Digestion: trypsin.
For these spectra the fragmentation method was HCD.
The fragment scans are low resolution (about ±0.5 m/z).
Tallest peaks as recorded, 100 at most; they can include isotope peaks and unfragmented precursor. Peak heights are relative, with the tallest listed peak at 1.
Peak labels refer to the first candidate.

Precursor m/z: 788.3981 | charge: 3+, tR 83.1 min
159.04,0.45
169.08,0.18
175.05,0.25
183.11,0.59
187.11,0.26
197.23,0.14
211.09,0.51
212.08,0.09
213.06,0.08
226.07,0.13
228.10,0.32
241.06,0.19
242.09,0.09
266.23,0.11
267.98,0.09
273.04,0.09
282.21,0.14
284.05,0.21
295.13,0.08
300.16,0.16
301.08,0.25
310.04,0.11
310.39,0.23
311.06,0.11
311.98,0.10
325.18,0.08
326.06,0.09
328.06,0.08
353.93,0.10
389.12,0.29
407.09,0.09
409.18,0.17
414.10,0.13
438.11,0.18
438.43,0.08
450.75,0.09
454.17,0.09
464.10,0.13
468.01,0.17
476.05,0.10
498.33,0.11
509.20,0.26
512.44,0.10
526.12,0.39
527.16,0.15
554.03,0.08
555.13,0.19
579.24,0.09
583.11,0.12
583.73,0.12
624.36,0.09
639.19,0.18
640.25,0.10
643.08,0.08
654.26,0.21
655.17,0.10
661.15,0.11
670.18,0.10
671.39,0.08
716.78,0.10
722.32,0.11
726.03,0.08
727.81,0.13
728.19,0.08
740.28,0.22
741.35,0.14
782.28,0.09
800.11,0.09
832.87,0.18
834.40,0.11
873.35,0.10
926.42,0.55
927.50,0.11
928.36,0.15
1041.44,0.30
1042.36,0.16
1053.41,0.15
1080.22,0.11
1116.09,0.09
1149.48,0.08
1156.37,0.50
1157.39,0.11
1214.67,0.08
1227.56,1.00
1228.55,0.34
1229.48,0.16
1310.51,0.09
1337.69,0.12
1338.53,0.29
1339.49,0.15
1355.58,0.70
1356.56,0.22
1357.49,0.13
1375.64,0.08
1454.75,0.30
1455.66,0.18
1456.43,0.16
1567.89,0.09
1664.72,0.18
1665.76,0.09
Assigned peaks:
- 175.05: y1 +R
- 389.12: y3 +VD
- 526.12: y4 +H
- 639.19: y5 +L
- 740.28: y6 +T
- 926.42: y7 +W
- 1041.44: y8 +D
- 1156.37: y9 +D
- 1227.56: y10 +A
- 1355.58: y11 +Q
- 1454.75: y12 +V
- 727.81: y12^2
- 1567.89: y13 +L
- 1664.72: y14 +P
- 832.87: y14^2
- 187.11: b2 +GE
- 300.16: b3 +L
- 414.10: b4 +N
- 273.04: y2-NH3
- 509.20: y4-NH3
- 722.32: y6-H2O
- 169.08: b2-H2O
- 159.04: Imm-W
- 527.16: y4 isotope
- 640.25: y5 isotope
- 927.50: y7 isotope
- 1042.36: y8 isotope
- 1157.39: y9 isotope
- 1228.55: y10 isotope
- 1356.56: y11 isotope
- 1455.66: y12 isotope
- 1665.76: y14 isotope
Plausible peptides:
1) GELNWVPLVQADDWTLHVDR (confidence 0.99)
Mods: none; Elemental formula: C107H159N29O32; Calculated monoisotopic mass: 2362.1706 Da; Mass error: +0.8 ppm; Explained intensity: 47%; Bonds covered: 16 of 19; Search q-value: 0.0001; Residues whose order the peaks leave open: G1-E2, W5-V6, V18-D19